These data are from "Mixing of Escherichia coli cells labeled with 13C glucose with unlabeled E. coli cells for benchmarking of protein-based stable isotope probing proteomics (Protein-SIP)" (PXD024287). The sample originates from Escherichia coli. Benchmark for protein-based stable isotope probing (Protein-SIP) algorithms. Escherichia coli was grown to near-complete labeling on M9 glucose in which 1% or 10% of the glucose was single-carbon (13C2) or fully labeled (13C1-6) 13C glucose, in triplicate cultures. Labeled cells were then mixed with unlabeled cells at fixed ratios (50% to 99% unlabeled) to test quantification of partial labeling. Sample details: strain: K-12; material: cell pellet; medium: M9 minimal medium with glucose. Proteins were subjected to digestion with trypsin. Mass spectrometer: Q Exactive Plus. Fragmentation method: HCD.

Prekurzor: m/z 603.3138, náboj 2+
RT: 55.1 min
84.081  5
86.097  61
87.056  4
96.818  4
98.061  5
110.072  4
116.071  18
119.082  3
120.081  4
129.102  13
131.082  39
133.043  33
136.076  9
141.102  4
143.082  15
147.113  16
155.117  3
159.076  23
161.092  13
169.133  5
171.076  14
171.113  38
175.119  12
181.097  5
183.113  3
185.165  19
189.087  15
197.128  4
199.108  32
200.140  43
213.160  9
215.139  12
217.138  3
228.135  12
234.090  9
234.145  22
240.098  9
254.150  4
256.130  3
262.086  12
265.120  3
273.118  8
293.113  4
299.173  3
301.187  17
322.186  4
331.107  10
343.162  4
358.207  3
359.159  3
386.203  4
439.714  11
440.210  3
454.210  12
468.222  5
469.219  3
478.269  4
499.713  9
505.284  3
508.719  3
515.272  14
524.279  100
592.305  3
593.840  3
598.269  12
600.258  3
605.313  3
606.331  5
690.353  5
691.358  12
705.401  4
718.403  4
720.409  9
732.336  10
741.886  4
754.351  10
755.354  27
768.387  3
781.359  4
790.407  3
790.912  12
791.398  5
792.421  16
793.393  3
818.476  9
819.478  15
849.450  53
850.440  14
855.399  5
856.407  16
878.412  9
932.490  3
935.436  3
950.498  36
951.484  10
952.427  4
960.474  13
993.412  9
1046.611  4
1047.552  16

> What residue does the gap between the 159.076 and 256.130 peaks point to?
For a gap of 97.054, the match is proline (P), with residue mass 97.053.

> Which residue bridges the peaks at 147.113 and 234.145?
That is a gap of 87.032, so it matches serine (S) (residue mass 87.032).

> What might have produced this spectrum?
SAPTGSINMISK
Estimated probability: 99%

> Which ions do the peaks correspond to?
| m/z | ion |
|---|---|
| 147.113 | y1 |
| 234.145 | y2 |
| 478.269 | y4 |
| 705.401 | y6 |
| 792.421 | y7 |
| 849.450 | y8 |
| 950.498 | y9 |
| 1047.552 | y10 |
| 524.279 | y10++ |
| 159.076 | b2 |
| 256.130 | b3 |
| 129.102 | y1-H2O |
| 932.490 | y9-H2O |
| 515.272 | y10-H2O++ |
| 131.082 | a2 |
| 228.135 | a3 |
| 343.162 | internal-PTGS |
| 84.081 | K-NH3 immonium |
| 86.097 | L/I immonium |
| 87.056 | N immonium |

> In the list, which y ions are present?
y1, y2, y4, y6, y7, y8, y9 and y10.

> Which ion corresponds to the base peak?
The ion at m/z 524.279 is y10++, corresponding to the last 10 residues (PTGSINMISK), charge 2+.

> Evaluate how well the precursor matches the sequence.
Error +0.7 ppm vs. calculated m/z 603.3134.